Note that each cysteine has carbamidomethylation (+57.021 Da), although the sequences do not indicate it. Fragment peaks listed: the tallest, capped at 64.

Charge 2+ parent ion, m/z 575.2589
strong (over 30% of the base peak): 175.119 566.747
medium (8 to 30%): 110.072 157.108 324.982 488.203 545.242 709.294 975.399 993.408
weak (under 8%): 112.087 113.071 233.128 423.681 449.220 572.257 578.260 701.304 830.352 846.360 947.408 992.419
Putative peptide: RYEEMHER, 99%
Molecular formula: C47H72N16O16S
Explained intensity: 85%
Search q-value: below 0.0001
Organism: Frankia alni
Measured neutral mass: 1148.503 Da
Stretches of unproven order: none
Peak assignments: imm. H at 110.07; imm. R-NH3 at 112.09; y1-H2O at 157.11; y1 at 175.12; b6²⁺ at 423.68; b3 at 449.22; b7²⁺ at 488.20; parent-NH3²⁺ at 566.75; y4 at 572.26; b4 at 578.26; y5 at 701.30; b5 at 709.29; y6 at 830.35; b6 at 846.36; a7 at 947.41; b7 at 975.40; y7 at 993.41

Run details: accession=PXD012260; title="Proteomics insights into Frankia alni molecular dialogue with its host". Sample source (organism): Frankia alni ACN14a. Cleavage enzyme: trypsin. The mass spectrometer was Q Exactive.